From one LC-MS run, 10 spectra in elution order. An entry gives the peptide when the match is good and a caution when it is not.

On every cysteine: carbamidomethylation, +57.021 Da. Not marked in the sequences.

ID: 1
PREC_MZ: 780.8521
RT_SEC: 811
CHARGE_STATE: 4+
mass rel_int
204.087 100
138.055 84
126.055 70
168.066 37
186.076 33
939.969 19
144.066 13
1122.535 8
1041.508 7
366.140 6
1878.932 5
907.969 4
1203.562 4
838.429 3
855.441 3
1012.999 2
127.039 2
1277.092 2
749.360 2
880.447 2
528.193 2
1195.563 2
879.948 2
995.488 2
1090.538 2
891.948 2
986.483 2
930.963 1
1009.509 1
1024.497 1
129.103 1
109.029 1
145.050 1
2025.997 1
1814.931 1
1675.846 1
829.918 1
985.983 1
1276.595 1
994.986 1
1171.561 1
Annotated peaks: no assignments
Sequence: unassigned

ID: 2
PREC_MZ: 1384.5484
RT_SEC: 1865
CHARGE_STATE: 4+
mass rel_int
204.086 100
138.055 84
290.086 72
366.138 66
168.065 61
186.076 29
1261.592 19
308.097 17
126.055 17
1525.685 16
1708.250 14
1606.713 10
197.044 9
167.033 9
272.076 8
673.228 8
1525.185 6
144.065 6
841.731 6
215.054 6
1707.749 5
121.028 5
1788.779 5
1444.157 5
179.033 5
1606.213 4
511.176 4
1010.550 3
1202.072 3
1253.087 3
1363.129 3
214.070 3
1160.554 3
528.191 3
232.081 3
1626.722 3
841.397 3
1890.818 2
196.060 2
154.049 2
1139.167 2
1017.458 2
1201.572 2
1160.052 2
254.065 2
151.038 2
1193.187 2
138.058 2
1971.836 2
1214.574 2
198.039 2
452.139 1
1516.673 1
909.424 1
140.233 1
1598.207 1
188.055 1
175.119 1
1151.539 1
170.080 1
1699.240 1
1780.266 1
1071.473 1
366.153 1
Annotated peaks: no assignments
Sequence: no confident match

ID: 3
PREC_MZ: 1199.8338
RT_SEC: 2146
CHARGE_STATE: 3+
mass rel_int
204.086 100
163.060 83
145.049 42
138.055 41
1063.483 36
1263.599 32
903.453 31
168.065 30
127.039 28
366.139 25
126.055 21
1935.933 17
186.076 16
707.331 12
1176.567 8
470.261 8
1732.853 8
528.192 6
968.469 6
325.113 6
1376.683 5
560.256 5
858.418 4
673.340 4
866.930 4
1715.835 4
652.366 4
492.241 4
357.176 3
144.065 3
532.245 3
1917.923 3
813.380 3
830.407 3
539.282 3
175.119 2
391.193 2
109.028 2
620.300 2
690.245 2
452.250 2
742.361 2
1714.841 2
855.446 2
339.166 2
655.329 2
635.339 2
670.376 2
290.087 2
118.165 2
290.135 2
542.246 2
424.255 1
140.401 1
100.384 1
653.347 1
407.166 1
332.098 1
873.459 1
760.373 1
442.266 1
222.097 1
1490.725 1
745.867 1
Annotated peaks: 175.119: y1 | 391.193: y3 | 492.241: y4 | 620.300: y5 | 707.331: y6 | 903.453: y8 | 1063.483: y9 | 532.245: y9++ | 1176.567: y10 | 1263.599: y11 | 1376.683: y12 | 1490.725: y13 | 745.867: y13++ | 357.176: b3 | 470.261: b4 | 670.376: b6 | 830.407: b7 | 339.166: b3-H2O | 452.250: b4-H2O | 539.282: b5-H2O | 652.366: b6-H2O | 653.347: b6-NH3 | 813.380: b7-NH3 | 442.266: a4 | 138.055: HexNAc fragment oxonium | 144.065: HexNAc fragment oxonium | 168.065: HexNAc-2H2O oxonium | 186.076: HexNAc-H2O oxonium | 204.086: HexNAc oxonium | 366.139: HexHexNAc oxonium | 528.192: Hex2HexNAc oxonium | 866.930: Y0++ | 968.469: Y1++ | 1732.853: Y0 | 1935.933: Y1
Sequence: ELN(+1864.63)ISICPVSQTSER, 0.90
Calculated monoisotopic mass: 3596.4803 Da
Precursor error: -0.2 ppm
Matched intensity: 65%

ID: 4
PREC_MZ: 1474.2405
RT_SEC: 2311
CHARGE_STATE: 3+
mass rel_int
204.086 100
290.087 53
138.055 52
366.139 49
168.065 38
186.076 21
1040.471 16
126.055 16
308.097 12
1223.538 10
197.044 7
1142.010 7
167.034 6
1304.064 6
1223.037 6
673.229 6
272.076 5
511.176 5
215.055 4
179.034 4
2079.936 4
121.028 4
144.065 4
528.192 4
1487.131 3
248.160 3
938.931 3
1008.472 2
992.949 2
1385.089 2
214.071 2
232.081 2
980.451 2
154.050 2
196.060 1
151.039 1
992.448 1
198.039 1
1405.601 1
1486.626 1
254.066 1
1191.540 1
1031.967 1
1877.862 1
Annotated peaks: no assignments
Sequence: unknown

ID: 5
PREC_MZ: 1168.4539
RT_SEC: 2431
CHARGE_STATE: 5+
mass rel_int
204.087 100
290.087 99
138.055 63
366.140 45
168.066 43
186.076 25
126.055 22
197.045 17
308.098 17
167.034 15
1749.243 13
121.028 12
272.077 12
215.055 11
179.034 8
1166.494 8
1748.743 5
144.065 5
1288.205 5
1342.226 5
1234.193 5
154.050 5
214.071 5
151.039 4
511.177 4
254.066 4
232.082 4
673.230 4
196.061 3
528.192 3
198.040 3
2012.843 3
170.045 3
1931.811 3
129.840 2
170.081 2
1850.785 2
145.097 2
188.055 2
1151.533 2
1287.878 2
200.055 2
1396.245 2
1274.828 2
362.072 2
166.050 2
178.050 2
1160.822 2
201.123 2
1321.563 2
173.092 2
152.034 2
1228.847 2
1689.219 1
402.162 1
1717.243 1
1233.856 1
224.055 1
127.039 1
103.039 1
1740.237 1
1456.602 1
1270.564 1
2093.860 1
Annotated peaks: no assignments
Sequence: none found

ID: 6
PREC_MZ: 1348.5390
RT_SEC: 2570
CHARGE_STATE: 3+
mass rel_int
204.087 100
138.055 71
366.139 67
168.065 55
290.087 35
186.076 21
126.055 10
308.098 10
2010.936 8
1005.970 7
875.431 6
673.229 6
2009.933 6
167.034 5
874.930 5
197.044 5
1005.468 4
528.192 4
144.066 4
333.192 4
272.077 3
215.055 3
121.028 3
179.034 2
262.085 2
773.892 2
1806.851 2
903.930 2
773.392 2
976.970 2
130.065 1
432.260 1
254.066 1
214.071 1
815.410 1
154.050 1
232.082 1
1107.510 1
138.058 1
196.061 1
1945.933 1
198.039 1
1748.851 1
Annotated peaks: 333.192: y2 | 432.260: y3 | 773.392: y14++ | 262.085: b2 | 138.055: HexNAc fragment oxonium | 144.066: HexNAc fragment oxonium | 168.065: HexNAc-2H2O oxonium | 186.076: HexNAc-H2O oxonium | 204.087: HexNAc oxonium | 290.087: NeuGc-H2O oxonium | 308.098: NeuGc oxonium | 366.139: HexHexNAc oxonium | 528.192: Hex2HexNAc oxonium | 903.930: Y0++ | 1005.468: Y1++ | 1806.851: Y0 | 2009.933: Y1 | 773.892: y14++ 13C | 1005.970: Y1++ 13C | 2010.936: Y1 13C
Sequence: TCPAGIM(+15.99)GEN(+2236.76)NTLVWK, 0.90
Calculated monoisotopic mass: 4042.6063 Da
Precursor error: -2.8 ppm
Matched intensity: 86%

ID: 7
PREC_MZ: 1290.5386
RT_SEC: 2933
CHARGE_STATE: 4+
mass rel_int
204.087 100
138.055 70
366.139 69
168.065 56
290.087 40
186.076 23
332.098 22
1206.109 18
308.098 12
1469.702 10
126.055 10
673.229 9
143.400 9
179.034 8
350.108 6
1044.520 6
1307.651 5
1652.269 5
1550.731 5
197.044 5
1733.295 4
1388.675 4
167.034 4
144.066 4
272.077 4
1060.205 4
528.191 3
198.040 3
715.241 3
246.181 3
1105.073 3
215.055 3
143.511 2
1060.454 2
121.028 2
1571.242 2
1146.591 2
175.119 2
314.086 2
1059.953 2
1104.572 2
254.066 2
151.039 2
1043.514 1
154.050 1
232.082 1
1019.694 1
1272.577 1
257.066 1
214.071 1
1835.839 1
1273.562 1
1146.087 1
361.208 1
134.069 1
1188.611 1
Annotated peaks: no assignments
Sequence: not identified

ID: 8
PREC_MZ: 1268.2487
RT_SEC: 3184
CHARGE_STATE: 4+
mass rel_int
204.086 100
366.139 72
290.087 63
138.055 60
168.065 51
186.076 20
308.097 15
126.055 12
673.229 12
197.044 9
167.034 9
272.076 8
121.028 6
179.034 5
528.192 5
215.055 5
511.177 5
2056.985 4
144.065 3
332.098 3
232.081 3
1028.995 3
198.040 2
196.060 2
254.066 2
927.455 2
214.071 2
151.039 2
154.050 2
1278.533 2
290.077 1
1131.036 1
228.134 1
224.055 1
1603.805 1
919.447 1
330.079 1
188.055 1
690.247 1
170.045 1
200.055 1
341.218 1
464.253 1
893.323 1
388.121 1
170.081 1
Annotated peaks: 464.253: y4 | 228.134: b2 | 341.218: b3 | 919.447: b8 | 138.055: HexNAc fragment oxonium | 144.065: HexNAc fragment oxonium | 168.065: HexNAc-2H2O oxonium | 186.076: HexNAc-H2O oxonium | 204.086: HexNAc oxonium | 290.087: NeuGc-H2O oxonium | 308.097: NeuGc oxonium | 366.139: HexHexNAc oxonium | 528.192: Hex2HexNAc oxonium | 927.455: Y0++ | 1028.995: Y1++ | 2056.985: Y1
Sequence: NLINDYVSN(+3216.08)QTQGM(+15.99)IK, 0.90
Calculated monoisotopic mass: 5068.9740 Da
Precursor error: -1.6 ppm
Matched intensity: 79%

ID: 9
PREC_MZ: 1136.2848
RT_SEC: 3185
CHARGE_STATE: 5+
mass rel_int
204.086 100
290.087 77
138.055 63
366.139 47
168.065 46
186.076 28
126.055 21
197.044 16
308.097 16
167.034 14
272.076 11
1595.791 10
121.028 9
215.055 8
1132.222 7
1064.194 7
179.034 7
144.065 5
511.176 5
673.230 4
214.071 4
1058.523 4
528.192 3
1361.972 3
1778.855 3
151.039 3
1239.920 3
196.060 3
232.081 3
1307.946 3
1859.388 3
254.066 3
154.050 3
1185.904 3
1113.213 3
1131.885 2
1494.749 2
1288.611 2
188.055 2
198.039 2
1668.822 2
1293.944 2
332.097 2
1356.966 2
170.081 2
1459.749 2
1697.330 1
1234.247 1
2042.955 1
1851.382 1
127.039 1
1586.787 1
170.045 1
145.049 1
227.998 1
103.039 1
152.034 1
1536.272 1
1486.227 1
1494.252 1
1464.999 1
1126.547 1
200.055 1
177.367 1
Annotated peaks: no assignments
Sequence: no confident match

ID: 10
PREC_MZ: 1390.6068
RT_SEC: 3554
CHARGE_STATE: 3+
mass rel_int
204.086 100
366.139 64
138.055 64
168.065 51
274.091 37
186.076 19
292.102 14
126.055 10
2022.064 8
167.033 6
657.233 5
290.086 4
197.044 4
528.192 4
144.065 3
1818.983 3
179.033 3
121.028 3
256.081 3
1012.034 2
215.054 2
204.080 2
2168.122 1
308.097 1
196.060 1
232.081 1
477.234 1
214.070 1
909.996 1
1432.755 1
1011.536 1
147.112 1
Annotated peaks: no assignments
Sequence: none found

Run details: The biological source of the sample is Mus musculus. Recorded for this sample: material: blood plasma. Peptides were produced with trypsin as the protease. The experiment used HCD for fragmentation.